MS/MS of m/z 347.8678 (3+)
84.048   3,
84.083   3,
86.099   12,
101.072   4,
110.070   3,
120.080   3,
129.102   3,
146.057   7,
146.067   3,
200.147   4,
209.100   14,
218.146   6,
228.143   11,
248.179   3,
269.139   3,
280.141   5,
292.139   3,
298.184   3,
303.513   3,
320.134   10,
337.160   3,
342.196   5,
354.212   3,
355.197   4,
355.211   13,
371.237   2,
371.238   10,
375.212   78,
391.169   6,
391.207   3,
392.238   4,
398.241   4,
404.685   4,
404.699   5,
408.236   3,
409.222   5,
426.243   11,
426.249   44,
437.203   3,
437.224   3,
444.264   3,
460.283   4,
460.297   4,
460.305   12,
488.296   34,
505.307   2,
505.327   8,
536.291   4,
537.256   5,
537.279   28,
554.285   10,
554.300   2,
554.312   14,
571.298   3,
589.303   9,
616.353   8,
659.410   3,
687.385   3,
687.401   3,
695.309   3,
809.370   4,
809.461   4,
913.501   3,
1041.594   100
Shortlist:
1. RAFIQAHAK [very high]
Elemental formula: C47H76N16O11
Cleavages seen: 6 of 8
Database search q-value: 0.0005
Protein match: DNA gyrase subunit B (gyrB, P55992)
Residues: 758-766
Neutral mass: 1040.582 Da
Order taken from the database: R1-A2, A8-K9
Identified fragments: 218.146 [y2 +AK] | 355.211 [y3 +H] | 426.249 [y4 +A] | 554.300 [y5 +Q] | 228.143 [b2 +RA] | 375.212 [b3 +F] | 488.296 [b4 +I] | 616.353 [b5 +Q] | 687.401 [b6 +A] | 129.102 [y1-H2O] | 408.236 [y4-H2O] | 409.222 [y4-NH3] | 537.279 [y5-NH3] | 269.139 [y5-NH3++] | 200.147 [a2] | 460.297 [a4] | 342.196 [precursor-NH3+++] | 1041.594 [precursor] | 280.141 [int AHA] | 337.160 [int QAH] | 86.099 [imm L/I] | 110.070 [imm H] | 120.080 [imm F]

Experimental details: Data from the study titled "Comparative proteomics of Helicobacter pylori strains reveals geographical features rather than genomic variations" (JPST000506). Sample conditions: organism: Helicobacter pylori. The enzyme used for digestion was trypsin.